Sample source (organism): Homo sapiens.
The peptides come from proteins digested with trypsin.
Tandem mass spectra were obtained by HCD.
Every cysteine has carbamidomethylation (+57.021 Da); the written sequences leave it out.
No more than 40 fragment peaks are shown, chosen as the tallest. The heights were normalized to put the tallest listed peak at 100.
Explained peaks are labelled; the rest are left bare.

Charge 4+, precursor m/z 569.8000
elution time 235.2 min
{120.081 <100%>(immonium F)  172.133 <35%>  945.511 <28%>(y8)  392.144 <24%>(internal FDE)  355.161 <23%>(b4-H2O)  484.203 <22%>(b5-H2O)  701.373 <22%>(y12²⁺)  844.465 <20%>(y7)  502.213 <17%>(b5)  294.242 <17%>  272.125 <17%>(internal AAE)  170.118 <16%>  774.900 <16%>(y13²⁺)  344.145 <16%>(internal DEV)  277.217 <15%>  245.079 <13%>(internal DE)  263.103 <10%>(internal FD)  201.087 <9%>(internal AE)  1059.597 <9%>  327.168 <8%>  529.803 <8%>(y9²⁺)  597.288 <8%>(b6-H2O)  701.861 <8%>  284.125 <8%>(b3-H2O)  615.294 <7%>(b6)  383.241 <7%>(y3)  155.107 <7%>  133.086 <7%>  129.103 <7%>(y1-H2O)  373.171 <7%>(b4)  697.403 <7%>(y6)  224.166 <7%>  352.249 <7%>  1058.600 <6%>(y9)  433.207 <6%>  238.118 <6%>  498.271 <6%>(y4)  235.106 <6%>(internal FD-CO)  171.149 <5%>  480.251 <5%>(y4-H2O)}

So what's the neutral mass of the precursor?
2275.171 Da, from (m/z − 1.00728) × 4.

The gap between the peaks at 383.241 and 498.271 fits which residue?
The distance between the peaks is 115.030, which fits the residue mass of aspartate (D), 115.027.

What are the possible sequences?
ETAAEILFDEVLTFAKDHVK
Estimated confidence: 99%

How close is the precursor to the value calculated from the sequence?
The calculated m/z comes out at 569.8007, for an error of -1.2 ppm.

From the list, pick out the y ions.
y3, y4, y6, y7, y8, y9, y12 and y13.

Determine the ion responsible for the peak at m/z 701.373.
At m/z 701.373 the ion is y12²⁺, which denotes the last 12 residues (DEVLTFAKDHVK), charge 2+.